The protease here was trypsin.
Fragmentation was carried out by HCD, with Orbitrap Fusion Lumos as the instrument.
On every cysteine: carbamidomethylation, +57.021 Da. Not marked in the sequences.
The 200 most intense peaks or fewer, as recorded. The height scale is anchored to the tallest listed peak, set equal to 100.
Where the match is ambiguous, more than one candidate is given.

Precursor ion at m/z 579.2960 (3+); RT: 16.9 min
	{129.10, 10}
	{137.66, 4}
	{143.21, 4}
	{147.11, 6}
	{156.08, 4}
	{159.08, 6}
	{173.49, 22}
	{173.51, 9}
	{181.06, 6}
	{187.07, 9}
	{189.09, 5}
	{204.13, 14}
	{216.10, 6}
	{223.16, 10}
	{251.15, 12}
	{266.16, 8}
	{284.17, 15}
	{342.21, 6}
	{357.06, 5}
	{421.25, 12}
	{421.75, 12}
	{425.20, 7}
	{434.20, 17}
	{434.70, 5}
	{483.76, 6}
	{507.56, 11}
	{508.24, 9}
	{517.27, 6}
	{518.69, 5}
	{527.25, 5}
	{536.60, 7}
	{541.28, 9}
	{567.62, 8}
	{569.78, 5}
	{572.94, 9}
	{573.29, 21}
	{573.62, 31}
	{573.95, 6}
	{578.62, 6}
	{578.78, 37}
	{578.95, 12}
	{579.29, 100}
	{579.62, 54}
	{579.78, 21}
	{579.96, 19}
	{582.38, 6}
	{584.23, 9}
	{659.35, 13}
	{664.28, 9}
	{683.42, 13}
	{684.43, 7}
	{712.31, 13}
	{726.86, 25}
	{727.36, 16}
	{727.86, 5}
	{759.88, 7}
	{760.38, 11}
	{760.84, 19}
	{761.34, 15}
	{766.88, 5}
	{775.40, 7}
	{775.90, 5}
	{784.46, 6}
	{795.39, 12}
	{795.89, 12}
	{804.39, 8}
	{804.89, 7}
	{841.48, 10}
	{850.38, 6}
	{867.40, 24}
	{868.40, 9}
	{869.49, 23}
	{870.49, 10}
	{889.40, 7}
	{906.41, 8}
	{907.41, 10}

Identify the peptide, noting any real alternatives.
ADTSRKPLPDQQDHK (prob. 0.99)

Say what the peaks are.
147.11 y1
284.17 y2
527.25 y4
867.40 y7
434.20 y7^2
775.40 y13^2
517.27 y13^3
187.07 b2
659.35 b6
869.49 b8
541.28 b10^2
726.86 b13^2
795.39 b14^2
129.10 y1-H2O
266.16 y2-H2O
850.38 y7-NH3
425.20 y7-H2O^2
766.88 y13-NH3^2
159.08 a2
573.29 p-H2O^3
573.62 p-NH3^3
189.09 internal TS
584.23 internal PDQQD
434.70 y7^2 isotope
727.36 b13^2 isotope
727.86 b13^2 2nd isotope
775.90 y13^2 isotope
795.89 b14^2 isotope
868.40 y7 isotope
870.49 b8 isotope